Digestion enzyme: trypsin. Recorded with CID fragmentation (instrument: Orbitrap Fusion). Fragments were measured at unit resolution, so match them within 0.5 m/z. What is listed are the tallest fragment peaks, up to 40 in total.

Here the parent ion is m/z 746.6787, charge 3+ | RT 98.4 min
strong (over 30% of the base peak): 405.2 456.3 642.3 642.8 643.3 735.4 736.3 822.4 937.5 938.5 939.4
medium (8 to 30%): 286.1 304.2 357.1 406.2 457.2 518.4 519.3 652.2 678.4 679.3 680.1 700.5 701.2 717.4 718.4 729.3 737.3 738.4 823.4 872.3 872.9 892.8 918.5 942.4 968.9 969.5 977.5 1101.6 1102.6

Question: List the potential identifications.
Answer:
1. DGLAVNFDPTATVDSGC[+57.0215]ITER: almost certain

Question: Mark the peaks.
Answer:
286.1  b3
304.2  y2
357.1  b4
405.2  y3
406.2  y3 M+1
456.3  b5
457.2  b5 M+1
518.4  y4
642.3  b13-H2O++
678.4  y5
717.4  b7
735.4  y6
736.3  y6 M+1
822.4  y7
823.4  y7 M+1
937.5  y8
977.5  y18++
1101.6  b11

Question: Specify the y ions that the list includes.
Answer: y2, y3, y4, y5, y6, y7, y8 and y18.

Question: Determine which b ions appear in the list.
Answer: b3, b4, b5, b7 and b11.

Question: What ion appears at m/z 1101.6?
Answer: m/z 1101.6 is due to b11, that is, the first 11 residues (DGLAVNFDPTA), charge 1+.

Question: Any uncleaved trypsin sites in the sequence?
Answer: None were missed.